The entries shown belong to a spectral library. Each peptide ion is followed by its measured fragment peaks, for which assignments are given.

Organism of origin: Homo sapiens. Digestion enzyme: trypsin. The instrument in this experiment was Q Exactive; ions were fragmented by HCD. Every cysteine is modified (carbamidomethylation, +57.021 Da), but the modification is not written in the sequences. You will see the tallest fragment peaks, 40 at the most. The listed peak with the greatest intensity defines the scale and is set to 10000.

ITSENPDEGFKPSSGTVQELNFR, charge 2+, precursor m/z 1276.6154
[1334.664:10000] = y12
[1462.759:1489] = y13
[674.312:1465] = internal-PDEGFK
[1666.847:1158] = y15
[549.312:983] = y4
[175.118:927] = y1
[1004.488:916] = y18²⁺
[806.413:839] = y6
[129.102:825]
[1268.107:824] = precursor-NH3²⁺
[545.255:806] = b5
[546.213:769] = internal-PDEGF
[1063.548:740] = y9
[342.128:737] = internal-PDE
[331.123:678] = internal-SEN
[436.228:632] = y3
[322.186:612] = y2
[1090.466:603] = b10
[1150.580:586] = y10
[1795.901:535] = y16
[886.379:529] = b8
[757.333:525] = b7
[678.353:522] = y5
[2007.972:514] = y18
[1237.614:502] = y11
[399.148:499] = internal-PDEG
[518.222:486]
[1218.563:486] = b11
[1317.638:459] = y12-NH3
[432.169:446] = internal-TSEN
[1267.614:405] = precursor-H2O²⁺
[1316.645:404] = y12-H2O
[284.160:387] = b3-H2O
[1609.822:363] = y14
[1220.577:358] = y11-NH3
[905.487:349] = y7
[528.224:345] = b5-NH3
[1073.442:331] = b10-NH3
[898.450:329] = y16²⁺
[1061.507:324] = y19²⁺
Assignment confidence: near certain, 99%

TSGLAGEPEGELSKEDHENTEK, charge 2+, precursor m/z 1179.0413
[1205.615:10000]
[1741.785:7889] = y15
[1742.768:4001]
[757.346:3856] = y6
[799.419:3788]
[871.396:3675] = y15²⁺
[603.311:3489]
[1129.541:3312]
[598.282:2219] = b7-H2O
[616.293:2188] = b7
[1216.540:2166] = y10
[1170.044:1733] = precursor-H2O²⁺
[246.108:1614] = b3
[1515.694:1598] = y13
[964.431:1564] = y17²⁺
[331.197:1551] = a4
[1108.533:1538]
[1329.633:1504] = y11
[251.150:1470]
[588.297:1428] = a7
[491.246:1327] = y4
[1927.866:1325] = y17
[805.385:1324]
[620.289:1252] = y5
[359.195:1247] = b4
[872.356:1232]
[999.944:1208] = y18²⁺
[1001.417:1169] = y8
[228.097:1152] = b3-H2O
[1723.782:1101] = y15-H2O
[964.921:1081]
[1130.519:1038]
[546.279:962]
[413.168:951] = internal-GEPE
[412.220:945] = b5-H2O
[469.243:945] = b6-H2O
[580.275:911]
[430.231:908] = b5
[531.302:860]
[1077.538:855]
Assignment confidence: near certain, 99%

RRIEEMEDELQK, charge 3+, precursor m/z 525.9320
[594.769:10000] = b9²⁺
[530.248:9097] = b8²⁺
[129.102:3594] = y1-H2O
[651.311:2612] = b10²⁺
[147.113:2190] = y1
[136.076:2164]
[130.086:2078] = y1-NH3
[580.772:1794]
[258.144:1647] = y2-NH3
[715.341:1467] = b11²⁺
[101.071:1451] = imm Q
[637.313:1425]
[235.144:1273]
[418.229:1060]
[102.055:960] = imm E
[472.734:948] = b7²⁺
[257.161:892] = y2-H2O
[659.826:875]
[520.256:845] = precursor-NH3³⁺
[517.298:796] = y4
[240.134:789]
[667.353:686] = b5-NH3
[701.343:613] = y11-H2O²⁺
[131.070:552]
[342.693:530] = b5²⁺
[828.482:477]
[275.171:475] = y2
[494.255:470]
[702.365:454]
[1059.489:432] = b8
[754.441:427]
[521.737:427] = b8-NH3²⁺
[278.173:410] = b4²⁺
[1042.460:399] = b8-NH3
[724.347:392]
[1171.512:372] = b9-NH3
[149.081:372]
[408.212:358] = b6²⁺
[830.451:355]
[904.492:337]
Assignment confidence: near certain, 99%

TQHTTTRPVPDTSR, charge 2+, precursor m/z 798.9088
[363.198:10000] = y3
[1234.616:7951] = b11
[776.894:5797]
[790.397:3871] = precursor-NH3²⁺
[789.902:3372] = precursor-H2O²⁺
[552.277:2799]
[771.400:2433] = y7
[175.119:2263] = y1
[781.407:1829]
[110.071:1663] = imm H
[1213.619:1501] = y11-NH3
[675.843:1433] = y12-NH3²⁺
[453.210:1404]
[367.172:1349] = b3
[1112.568:1344] = y10-NH3
[826.412:1195] = b7
[575.265:999]
[1022.535:931] = b9
[524.282:835]
[1190.596:786]
[1350.666:781] = y12-NH3
[653.324:756]
[666.838:753]
[1440.703:666]
[558.251:642] = y5-NH3
[1422.703:617] = b13
[684.350:613] = y12²⁺
[768.389:608]
[635.310:596]
[468.218:528] = b4
[319.173:519]
[1011.526:519] = y9-NH3
[662.374:494]
[460.313:480]
[1005.511:479] = b9-NH3
[230.113:444] = b2
[781.891:443]
[345.188:443] = y3-H2O
[571.242:429]
[119.082:420]
Assignment confidence: near certain, 99%